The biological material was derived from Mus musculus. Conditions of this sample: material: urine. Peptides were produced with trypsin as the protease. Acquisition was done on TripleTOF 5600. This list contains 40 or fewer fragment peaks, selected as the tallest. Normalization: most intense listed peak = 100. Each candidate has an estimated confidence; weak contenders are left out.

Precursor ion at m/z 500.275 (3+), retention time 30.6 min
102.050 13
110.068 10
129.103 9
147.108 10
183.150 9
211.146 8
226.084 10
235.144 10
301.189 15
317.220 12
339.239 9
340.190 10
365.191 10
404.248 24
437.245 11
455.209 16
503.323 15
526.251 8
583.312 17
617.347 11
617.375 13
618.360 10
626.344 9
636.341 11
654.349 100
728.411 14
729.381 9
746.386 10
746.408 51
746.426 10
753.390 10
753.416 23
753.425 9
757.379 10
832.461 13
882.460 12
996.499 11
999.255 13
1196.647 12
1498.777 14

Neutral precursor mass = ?
From (m/z − 1.00728) × 3 we get 1497.803 Da.

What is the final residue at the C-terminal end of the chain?
Lysine (K)

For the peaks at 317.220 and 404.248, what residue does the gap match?
Taking the difference yields 87.028, in agreement with serine (S), residue mass 87.032.

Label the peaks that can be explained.
129.103 y1-H2O, 183.150 internal PL-CO, 211.146 internal PL, 317.220 y3, 339.239 b3, 340.190 internal PLE, 365.191 y7-NH3++, 404.248 y4, 503.323 y5, 526.251 internal PLEDA, 583.312 b5, 636.341 b6-H2O, 654.349 b6, 729.381 y7-NH3, 746.408 y7, 753.416 b7, 882.460 b8, 996.499 b9

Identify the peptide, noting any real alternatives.
* KPLEDAVENVSGIK [almost certain]